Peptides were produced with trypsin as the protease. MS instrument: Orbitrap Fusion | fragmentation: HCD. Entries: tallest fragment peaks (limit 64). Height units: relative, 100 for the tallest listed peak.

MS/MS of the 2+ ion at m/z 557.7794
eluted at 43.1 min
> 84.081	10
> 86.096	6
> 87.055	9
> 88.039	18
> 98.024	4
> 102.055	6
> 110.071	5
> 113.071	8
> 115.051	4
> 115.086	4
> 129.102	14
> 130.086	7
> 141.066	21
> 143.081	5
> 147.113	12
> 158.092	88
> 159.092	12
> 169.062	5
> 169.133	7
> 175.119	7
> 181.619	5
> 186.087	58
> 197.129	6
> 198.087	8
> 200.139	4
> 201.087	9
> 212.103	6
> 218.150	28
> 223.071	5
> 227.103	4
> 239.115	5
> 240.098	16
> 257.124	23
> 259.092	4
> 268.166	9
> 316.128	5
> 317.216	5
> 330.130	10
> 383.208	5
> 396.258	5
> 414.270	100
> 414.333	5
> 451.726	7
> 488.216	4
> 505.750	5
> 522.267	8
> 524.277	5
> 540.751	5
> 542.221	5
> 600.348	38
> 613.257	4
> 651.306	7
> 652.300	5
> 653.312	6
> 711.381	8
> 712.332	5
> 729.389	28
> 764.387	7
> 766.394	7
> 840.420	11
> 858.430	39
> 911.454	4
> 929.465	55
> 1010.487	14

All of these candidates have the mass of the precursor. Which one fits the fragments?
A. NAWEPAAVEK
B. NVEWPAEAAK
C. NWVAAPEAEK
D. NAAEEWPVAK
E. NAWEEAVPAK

D fits best. Matched b and y ions by option: 3 for A, 2 for B, 1 for C, 10 for D and 5 for E.

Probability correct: 99%
Fragment ions: [(147.113, "y1"), (218.150, "y2"), (317.216, "y3"), (414.270, "y4"), (600.348, "y5"), (729.389, "y6"), (858.430, "y7"), (929.465, "y8"), (186.087, "b2"), (257.124, "b3"), (129.102, "y1-H2O"), (130.086, "y1-NH3"), (200.139, "y2-H2O"), (396.258, "y4-H2O"), (711.381, "y6-H2O"), (840.420, "y7-H2O"), (911.454, "y8-H2O"), (169.062, "b2-NH3"), (239.115, "b3-H2O"), (240.098, "b3-NH3"), (87.055, "a1"), (158.092, "a2"), (115.086, "AA-CO internal"), (143.081, "AA internal"), (169.133, "PV-CO internal"), (197.129, "PV internal"), (201.087, "AE internal"), (259.092, "EE internal"), (268.166, "PVA internal"), (316.128, "EW internal"), (330.130, "AEE internal"), (383.208, "WPV internal"), (542.221, "EEWP internal"), (84.081, "Imm-K-NH3"), (102.055, "Imm-E"), (159.092, "Imm-W")]